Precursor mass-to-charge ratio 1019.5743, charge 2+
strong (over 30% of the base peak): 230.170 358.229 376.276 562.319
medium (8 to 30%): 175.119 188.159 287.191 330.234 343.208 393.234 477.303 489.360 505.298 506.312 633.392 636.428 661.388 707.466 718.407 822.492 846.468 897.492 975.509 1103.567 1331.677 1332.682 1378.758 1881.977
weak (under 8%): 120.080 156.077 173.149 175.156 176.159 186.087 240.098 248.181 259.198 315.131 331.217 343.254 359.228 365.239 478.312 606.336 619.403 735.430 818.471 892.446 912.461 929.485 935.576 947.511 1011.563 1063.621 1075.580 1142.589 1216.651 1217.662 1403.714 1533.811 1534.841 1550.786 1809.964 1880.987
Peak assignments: 376.276: y_1, 489.360: y_2, 636.428: y_3, 707.466: y_4, 822.492: y_5, 935.576: y_6, 287.191: b_1, 358.229: b_2, 505.298: b_3, 562.319: b_4, 661.388: b_5, 718.407: b_6, 846.468: b_7, 975.509: b_8, 1103.567: b_9, 1216.651: b_10, 1331.677: b_11, 619.403: y_3-NH3, 259.198: a_1, 330.234: a_2, 477.303: a_3, 633.392: a_5, 818.471: a_7, 947.511: a_8, 1075.580: a_9, 186.087: internal-GQ, 315.131: internal-GQE, 120.080: F immonium, 230.170: whole tag, 1217.662: b_10 iso1, 1332.682: b_11 iso1
Match: [+229.1629]-GAFGVGQEQIDAFLK[+229.1629]
Chance of being right: 99%
Runners-up: none
Molecular formula: C88[13C]8H150N20[15N]2O26
Precursor mass error: +1.9 ppm
Share of listed intensity explained: 71%
Bond coverage: 14 of 14
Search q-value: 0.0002
Order not shown by the fragments: none
Apparently also in the isolation window: [+229.1629]-YLLYDVNPPEGFNLR, 2+, precursor 1020.05. Ions: 175.119: y_1, 606.336: y_5, 897.492: b_5, 929.485: y_8, 1142.589: y_10

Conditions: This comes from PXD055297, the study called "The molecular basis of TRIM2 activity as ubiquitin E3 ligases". Organisms in this study: Homo sapiens and Mus musculus. Conditions of this sample: method: TMT isobaric labelling, high pH reversed-phase fractionation, nanoLC-MS/MS DDA; fraction: fraction 3. Proteolytic enzyme: trypsin. For these spectra the fragmentation method was HCD.